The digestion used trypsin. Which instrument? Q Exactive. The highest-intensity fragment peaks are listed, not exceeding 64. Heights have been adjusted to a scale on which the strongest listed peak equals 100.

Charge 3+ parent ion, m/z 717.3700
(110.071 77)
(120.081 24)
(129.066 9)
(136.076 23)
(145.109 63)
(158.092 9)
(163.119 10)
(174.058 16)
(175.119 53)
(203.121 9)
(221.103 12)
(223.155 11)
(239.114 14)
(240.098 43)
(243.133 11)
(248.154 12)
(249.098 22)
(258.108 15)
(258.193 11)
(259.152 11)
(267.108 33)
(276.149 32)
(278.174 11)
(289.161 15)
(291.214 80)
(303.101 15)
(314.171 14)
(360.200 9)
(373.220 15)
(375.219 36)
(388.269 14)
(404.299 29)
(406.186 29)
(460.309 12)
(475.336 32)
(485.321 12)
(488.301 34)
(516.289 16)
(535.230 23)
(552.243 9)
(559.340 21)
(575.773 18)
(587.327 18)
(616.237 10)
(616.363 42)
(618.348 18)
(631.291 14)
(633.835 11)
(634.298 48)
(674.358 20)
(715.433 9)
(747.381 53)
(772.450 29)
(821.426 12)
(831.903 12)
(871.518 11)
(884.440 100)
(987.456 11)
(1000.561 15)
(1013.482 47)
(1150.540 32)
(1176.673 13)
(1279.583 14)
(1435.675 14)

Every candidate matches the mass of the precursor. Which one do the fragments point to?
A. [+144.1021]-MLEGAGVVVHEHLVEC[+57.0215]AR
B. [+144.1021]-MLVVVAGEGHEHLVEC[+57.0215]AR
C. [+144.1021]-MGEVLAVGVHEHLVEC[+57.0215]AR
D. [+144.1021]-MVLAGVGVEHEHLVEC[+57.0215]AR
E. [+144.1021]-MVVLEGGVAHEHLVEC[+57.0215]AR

Select D ([+144.1021]-MVLAGVGVEHEHLVEC[+57.0215]AR). Count the b and y ions that match: 12 for A, 14 for B, 13 for C, 22 for D and 13 for E.

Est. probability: 99%
What each peak is: 110.071 (H immonium); 129.066 (internal-AG); 145.109 (cleaved tag); 158.092 (y1-NH3); 175.119 (y1); 239.114 (internal-EH-CO); 248.154 (a1); 249.098 (internal-EH-H2O); 267.108 (internal-EH); 276.149 (b1); 375.219 (b2); 406.186 (y3); 460.309 (a3); 488.301 (b3); 535.230 (y4); 559.340 (b4); 575.773 (y9++); 616.363 (b5); 631.291 (y10-H2O++); 633.835 (b11++); 634.298 (y5); 715.433 (b6); 747.381 (y6); 772.450 (b7); 831.903 (y15++); 871.518 (b8); 884.440 (y7); 1000.561 (b9); 1013.482 (y8); 1150.540 (y9); 1279.583 (y10); 1435.675 (y12)